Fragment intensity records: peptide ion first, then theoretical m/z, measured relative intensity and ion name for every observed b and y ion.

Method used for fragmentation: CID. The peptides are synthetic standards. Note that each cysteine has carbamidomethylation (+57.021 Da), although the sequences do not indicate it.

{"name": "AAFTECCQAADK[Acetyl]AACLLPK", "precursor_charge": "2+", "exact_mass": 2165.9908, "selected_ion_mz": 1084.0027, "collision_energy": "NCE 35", "mzs": [357.250, 391.198, 470.334, 520.240, 529.289, 564.808, 600.326, 630.364, 664.356, 680.271, 698.287, 701.401, 733.806, 744.371, 769.324, 772.439, 824.386, 840.302, 849.339, 888.908, 905.881, 939.431, 942.544, 962.424, 968.360, 1010.950, 1012.966, 1039.397, 1048.484, 1057.571, 1110.434, 1128.608, 1199.645, 1225.461, 1327.704, 1395.567, 1466.604, 1487.734, 1537.641, 1647.765, 1697.672, 1776.808, 1810.756, 1877.855, 1923.840], "intensities": [0.13, 0.03, 0.11, 0.09, 0.04, 0.01, 0.03, 0.58, 0.04, 0.08, 0.06, 0.45, 0.10, 0.02, 0.14, 0.55, 0.13, 0.11, 0.06, 0.06, 0.15, 0.21, 0.42, 0.13, 0.20, 0.13, 0.38, 0.57, 0.09, 0.71, 0.24, 0.80, 0.61, 0.22, 0.22, 0.34, 0.26, 0.32, 0.37, 0.34, 0.16, 0.12, 0.34, 0.01, 1.00], "ion": ["y3", "b4", "y4", "b5", "y9^2+", "y10^2+", "y11^2+", "y5", "y12^2+", "b6", "b12^2+", "y6", "b13^2+", "y13^2+", "b14^2+", "y7", "y14^2+", "b7", "b15^2+", "y15^2+", "b16^2+", "y16^2+", "y8", "b17^2+", "b8", "b18^2+", "y17^2+", "b9", "y18^2+", "y9", "b10", "y10", "y11", "b11", "y12", "b12", "b13", "y13", "b14", "y14", "b15", "y15", "b16", "y16", "b17"]}

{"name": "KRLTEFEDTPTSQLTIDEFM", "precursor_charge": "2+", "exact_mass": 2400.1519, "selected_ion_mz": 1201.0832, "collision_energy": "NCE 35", "mzs": [426.169, 499.335, 541.196, 609.312, 628.378, 654.280, 659.836, 703.352, 755.328, 767.381, 775.446, 823.923, 868.412, 874.447, 904.489, 930.989, 988.502, 996.471, 1019.516, 1053.023, 1083.503, 1120.563, 1126.558, 1137.036, 1184.550, 1217.616, 1281.603, 1318.664, 1382.651, 1405.696, 1497.678, 1533.754, 1646.838, 1747.886, 1773.789, 1860.970, 1975.997], "intensities": [0.02, 0.02, 0.02, 0.03, 0.12, 0.04, 0.02, 0.03, 0.10, 0.02, 0.18, 0.18, 0.03, 0.12, 0.25, 0.46, 0.75, 0.08, 1.00, 0.42, 0.03, 0.35, 0.63, 0.90, 0.05, 0.02, 0.20, 0.07, 0.29, 0.06, 0.02, 0.17, 0.27, 0.05, 0.02, 0.04, 0.01], "ion": ["y3", "b4", "y4", "b10^2+", "b5", "y5", "b11^2+", "b12^2+", "y6", "b13^2+", "b6", "b14^2+", "y7", "b15^2+", "b7", "b16^2+", "b17^2+", "y8", "b8", "b18^2+", "y9", "b9", "b19^2+", "y19^2+", "y10", "b10", "y11", "b11", "y12", "b12", "y13", "b13", "b14", "b15", "y15", "b16", "b17"]}

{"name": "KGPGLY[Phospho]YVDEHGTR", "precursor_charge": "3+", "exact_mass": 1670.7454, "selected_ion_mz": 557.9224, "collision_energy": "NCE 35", "mzs": [170.603, 175.119, 186.124, 227.145, 235.627, 276.167, 283.176, 300.148, 333.188, 340.198, 348.659, 357.662, 407.196, 430.191, 453.282, 470.247, 479.725, 488.728, 537.239, 599.290, 601.760, 610.243, 666.785, 670.290, 695.295, 696.312, 698.800, 714.317, 743.822, 749.324, 772.332, 813.385, 859.375, 958.443, 976.448, 1073.470, 1202.513, 1219.478], "intensities": [0.02, 0.37, 0.04, 0.07, 0.21, 0.08, 0.05, 0.36, 0.50, 0.07, 0.04, 0.33, 0.11, 0.18, 0.15, 0.43, 0.21, 0.08, 0.49, 0.24, 0.08, 0.12, 0.10, 0.28, 0.33, 0.27, 0.14, 0.52, 0.31, 0.16, 1.00, 0.08, 0.27, 0.16, 0.05, 0.45, 0.11, 0.03], "ion": ["b4^2+", "y1", "b2", "b5^2+", "y4^2+", "y2", "b3", "y5^2+", "y3", "b4", "b6^2+", "y6^2+", "y7^2+", "b7^2+", "b5", "y4", "b8^2+", "y8^2+", "b9^2+", "y5", "b10^2+", "y9^2+", "y10^2+", "b11^2+", "y11^2+", "b6", "b12^2+", "y6", "y12^2+", "b13^2+", "y13^2+", "y7", "b7", "b8", "y8", "b9", "b10", "y9"]}

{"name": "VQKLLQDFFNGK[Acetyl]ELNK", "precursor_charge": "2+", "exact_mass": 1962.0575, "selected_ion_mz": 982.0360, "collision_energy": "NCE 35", "mzs": [356.229, 374.240, 469.313, 486.779, 503.282, 582.397, 617.335, 627.312, 645.846, 673.388, 691.341, 710.456, 730.409, 730.898, 747.883, 795.420, 804.425, 825.483, 844.452, 851.962, 868.473, 932.502, 972.551, 991.521, 1119.620, 1138.589, 1233.663, 1253.616, 1290.684, 1381.675, 1460.790, 1494.759, 1589.832, 1607.843, 1702.916, 1735.938], "intensities": [0.16, 0.16, 0.37, 0.02, 0.21, 0.87, 0.04, 0.02, 0.04, 0.08, 0.01, 0.26, 0.48, 0.29, 0.06, 0.03, 0.05, 0.59, 0.39, 0.15, 1.00, 0.06, 0.13, 0.25, 0.25, 0.72, 0.23, 0.48, 0.06, 0.33, 0.16, 0.31, 0.08, 0.11, 0.05, 0.01], "ion": ["b3", "y3", "b4", "b8^2+", "y4", "b5", "b10^2+", "y10^2+", "b11^2+", "y5", "y11^2+", "b6", "y6", "b12^2+", "y12^2+", "b13^2+", "y13^2+", "b7", "y7", "b14^2+", "y14^2+", "y15^2+", "b8", "y8", "b9", "y9", "b10", "y10", "b11", "y11", "b12", "y12", "b13", "y13", "b14", "y14"]}

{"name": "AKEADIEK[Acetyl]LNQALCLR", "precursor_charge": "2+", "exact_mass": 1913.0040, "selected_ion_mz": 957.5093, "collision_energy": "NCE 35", "mzs": [288.203, 329.182, 400.219, 448.234, 515.246, 561.318, 579.327, 628.330, 632.355, 641.836, 757.373, 757.903, 760.413, 793.422, 813.911, 870.453, 874.456, 921.991, 927.478, 987.540, 1040.562, 1154.605, 1157.646, 1282.664, 1286.688, 1353.701, 1399.773, 1466.785, 1514.800, 1585.837, 1626.816, 1714.879, 1739.900], "intensities": [0.03, 0.06, 0.06, 0.36, 0.21, 0.32, 0.01, 0.20, 0.43, 0.05, 0.16, 0.08, 0.30, 0.01, 0.01, 0.02, 1.00, 0.03, 0.32, 0.63, 0.42, 0.15, 0.60, 0.19, 0.76, 0.17, 0.46, 0.23, 0.18, 0.14, 0.05, 0.07, 0.09], "ion": ["y2", "b3", "b4", "y3", "b5", "y4", "y9^2+", "b6", "y5", "b11^2+", "b7", "y12^2+", "y6", "y13^2+", "b14^2+", "b15^2+", "y7", "y15^2+", "b8", "y8", "b9", "b10", "y9", "b11", "y10", "b12", "y11", "b13", "y12", "y13", "b14", "y14", "b15"]}

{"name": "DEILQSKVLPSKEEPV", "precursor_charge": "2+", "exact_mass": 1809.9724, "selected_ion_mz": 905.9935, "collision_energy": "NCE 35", "mzs": [344.182, 358.161, 457.253, 471.245, 562.322, 599.304, 601.319, 605.838, 669.885, 670.875, 686.336, 688.351, 727.417, 734.406, 783.959, 785.404, 798.928, 814.430, 847.454, 848.480, 898.488, 913.499, 997.556, 1026.583, 1123.636, 1125.651, 1210.668, 1212.683, 1338.763, 1340.742, 1453.826, 1467.805, 1596.848], "intensities": [0.01, 0.13, 0.01, 0.07, 0.01, 0.05, 0.05, 0.01, 0.15, 0.08, 0.12, 0.06, 0.10, 0.08, 0.14, 1.00, 0.86, 0.04, 0.18, 0.20, 0.07, 0.13, 0.14, 0.69, 0.02, 0.07, 0.02, 0.17, 0.08, 0.04, 0.02, 0.04, 0.28], "ion": ["y3", "b3", "b8^2+", "b4", "b10^2+", "b5", "y5", "b11^2+", "b12^2+", "y12^2+", "b6", "y6", "y13^2+", "b13^2+", "y14^2+", "y7", "b14^2+", "b7", "b15^2+", "y15^2+", "y8", "b8", "y9", "b9", "b10", "y10", "b11", "y11", "b12", "y12", "y13", "b13", "b14"]}

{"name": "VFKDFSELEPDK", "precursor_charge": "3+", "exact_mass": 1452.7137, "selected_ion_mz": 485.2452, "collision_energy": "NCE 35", "mzs": [147.113, 244.621, 247.144, 262.140, 301.163, 319.171, 359.193, 362.687, 365.685, 375.239, 409.201, 427.208, 488.235, 490.266, 540.248, 548.271, 596.798, 601.319, 604.296, 637.334, 654.311, 677.830, 724.366, 730.362, 817.394, 853.409, 966.493, 1095.536], "intensities": [0.07, 0.08, 0.02, 0.05, 0.40, 0.03, 1.00, 0.40, 0.18, 0.09, 0.39, 0.42, 0.02, 0.11, 0.06, 0.88, 0.10, 0.99, 0.30, 0.50, 0.21, 0.08, 0.23, 0.38, 0.09, 0.51, 0.03, 0.02], "ion": ["y1", "y4^2+", "b2", "y2", "y5^2+", "b5^2+", "y3", "b6^2+", "y6^2+", "b3", "y7^2+", "b7^2+", "y4", "b4", "y9^2+", "b9^2+", "b10^2+", "y5", "y10^2+", "b5", "b11^2+", "y11^2+", "b6", "y6", "y7", "b7", "b8", "b9"]}

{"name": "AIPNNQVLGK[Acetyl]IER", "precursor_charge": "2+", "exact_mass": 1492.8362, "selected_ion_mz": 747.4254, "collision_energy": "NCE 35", "mzs": [417.246, 644.373, 655.365, 737.394, 757.457, 850.478, 856.525, 1309.722], "intensities": [0.01, 0.03, 1.00, 0.02, 0.03, 0.01, 0.01, 0.02], "ion": ["y3", "y5", "y11^2+", "b7", "y6", "b8", "y7", "y11"]}